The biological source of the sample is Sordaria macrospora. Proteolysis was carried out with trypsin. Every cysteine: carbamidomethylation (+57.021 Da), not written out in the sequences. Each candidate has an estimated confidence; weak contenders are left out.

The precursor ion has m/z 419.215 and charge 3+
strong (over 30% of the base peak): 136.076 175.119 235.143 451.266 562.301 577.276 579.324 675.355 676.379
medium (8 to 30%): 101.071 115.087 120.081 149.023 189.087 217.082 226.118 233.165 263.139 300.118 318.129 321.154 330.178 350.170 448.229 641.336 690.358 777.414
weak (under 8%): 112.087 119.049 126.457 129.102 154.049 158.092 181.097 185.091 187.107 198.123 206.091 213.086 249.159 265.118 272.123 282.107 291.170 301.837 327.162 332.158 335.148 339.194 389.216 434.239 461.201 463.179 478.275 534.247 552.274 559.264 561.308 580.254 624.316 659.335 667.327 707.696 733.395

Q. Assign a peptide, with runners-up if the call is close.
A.
  YVSETPQIYR - almost certain

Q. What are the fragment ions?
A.
- Q immonium, 101.07
- R-NH3 immonium, 112.09
- Y immonium, 136.08
- y1-NH3, 158.09
- y1, 175.12
- int. VS, 187.11
- int. SE-CO, 189.09
- int. PQ-CO, 198.12
- int. SE, 217.08
- int. PQ, 226.12
- a2, 235.14
- b2, 263.14
- int. SET-H2O, 300.12
- int. SET, 318.13
- y2-NH3, 321.15
- y5-NH3++, 330.18
- b3-H2O, 332.16
- b3, 350.17
- y6++, 389.22
- y3-NH3, 434.24
- y3, 451.27
- b4-H2O, 461.20
- y4-NH3, 562.30
- y4, 579.32
- y5, 676.38

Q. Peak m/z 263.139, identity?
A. That's b2 at m/z 263.139, in other words the first 2 residues (YV), charge 1+.

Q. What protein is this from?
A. Scavenger mRNA decapping enzyme (SMACR_07057, A0A8S8ZF18), residues 120 to 129.

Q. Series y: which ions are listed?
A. y1, y3, y4, y5 and y6.

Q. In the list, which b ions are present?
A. b2 and b3.